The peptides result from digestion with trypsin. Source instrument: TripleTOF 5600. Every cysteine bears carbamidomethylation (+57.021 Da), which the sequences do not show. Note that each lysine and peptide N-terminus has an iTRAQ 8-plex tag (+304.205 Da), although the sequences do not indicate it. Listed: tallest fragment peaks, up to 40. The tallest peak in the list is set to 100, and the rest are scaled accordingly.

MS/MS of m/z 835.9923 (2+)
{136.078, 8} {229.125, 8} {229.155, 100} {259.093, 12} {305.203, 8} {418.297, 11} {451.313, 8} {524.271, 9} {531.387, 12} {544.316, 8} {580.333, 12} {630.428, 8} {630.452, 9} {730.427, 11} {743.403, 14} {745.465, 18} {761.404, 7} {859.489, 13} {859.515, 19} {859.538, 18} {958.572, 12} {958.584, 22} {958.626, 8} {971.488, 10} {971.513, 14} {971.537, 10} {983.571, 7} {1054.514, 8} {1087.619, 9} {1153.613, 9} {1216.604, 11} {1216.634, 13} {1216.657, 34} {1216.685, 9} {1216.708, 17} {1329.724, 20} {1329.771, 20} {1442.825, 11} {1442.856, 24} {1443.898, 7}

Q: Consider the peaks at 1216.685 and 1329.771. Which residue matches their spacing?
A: gap=113.086; residue=leucine or isoleucine (L/I); residue mass=113.084

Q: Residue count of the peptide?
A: Its length is 12 residues.

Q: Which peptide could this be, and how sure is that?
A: LLVDNVEELLPI
Confidence: confident
Not ruled out: none

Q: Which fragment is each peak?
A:
* 229.155 = y2
* 259.093 = int. EE
* 418.297 = b1
* 531.387 = b2
* 630.452 = b3
* 745.465 = b4
* 859.515 = b5
* 958.584 = b6
* 1087.619 = b7
* 1216.685 = b8
* 1329.771 = b9
* 1442.856 = b10

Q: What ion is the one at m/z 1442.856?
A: The ion at m/z 1442.856 is b10, corresponding to the first 10 residues (LLVDNVEELL), charge 1+.

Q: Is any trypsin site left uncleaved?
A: No.

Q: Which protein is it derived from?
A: Malic enzyme (Ahy_A05g023259, A0A445D2W2), residues 141 to 152 (other genes whose proteins hold it: 1).